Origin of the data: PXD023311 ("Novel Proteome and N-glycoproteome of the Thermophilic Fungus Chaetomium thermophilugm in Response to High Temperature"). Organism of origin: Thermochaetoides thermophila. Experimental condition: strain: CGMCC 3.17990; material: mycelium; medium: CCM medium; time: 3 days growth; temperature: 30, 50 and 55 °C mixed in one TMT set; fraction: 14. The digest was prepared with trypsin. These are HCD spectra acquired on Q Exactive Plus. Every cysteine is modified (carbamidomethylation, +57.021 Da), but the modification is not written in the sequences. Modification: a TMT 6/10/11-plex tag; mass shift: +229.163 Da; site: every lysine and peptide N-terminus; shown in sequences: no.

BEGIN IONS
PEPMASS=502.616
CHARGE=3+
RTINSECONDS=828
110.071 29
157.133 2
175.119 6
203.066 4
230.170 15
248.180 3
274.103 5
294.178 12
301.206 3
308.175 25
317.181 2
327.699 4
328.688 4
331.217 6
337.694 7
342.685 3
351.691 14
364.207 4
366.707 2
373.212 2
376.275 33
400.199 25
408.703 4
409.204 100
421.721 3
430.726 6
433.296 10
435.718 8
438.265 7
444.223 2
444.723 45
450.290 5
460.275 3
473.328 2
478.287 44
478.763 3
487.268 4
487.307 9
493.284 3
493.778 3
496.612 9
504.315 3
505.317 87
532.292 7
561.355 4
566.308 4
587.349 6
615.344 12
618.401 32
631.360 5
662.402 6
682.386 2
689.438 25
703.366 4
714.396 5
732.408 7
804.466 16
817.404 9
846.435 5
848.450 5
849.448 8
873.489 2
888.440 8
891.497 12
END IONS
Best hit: TFHSDAIEK
Probability correct: 99%
PTMs: only the fixed ones
Chemical formula: C62[13C]8H110N14[15N]2O20
Matched intensity: 78%
Cleavages seen: 8 of 8
Taxon: Chaetomium thermophilum
Precursor neutral mass: 1504.826 Da
Residues the ladder does not order: none
Annotated peaks: 110.07 is imm H, 203.07 is internal SD, 230.17 is cleaved tag, 274.10 is internal SDA, 308.18 is b3++, 331.22 is b1, 342.69 is b4-H2O++, 351.69 is b4++, 376.28 is y1, 400.20 is b5-H2O++, 409.20 is b5++, 435.72 is b6-H2O++, 444.72 is b6++, 450.29 is a2, 460.28 is b2-H2O, 478.29 is b2, 487.31 is y2-H2O, 496.61 is p-H2O+++, 505.32 is y2, 587.35 is a3, 615.34 is b3, 618.40 is y3, 689.44 is y4, 804.47 is y5, 817.40 is b5, 873.49 is y6-H2O, 888.44 is b6, 891.50 is y6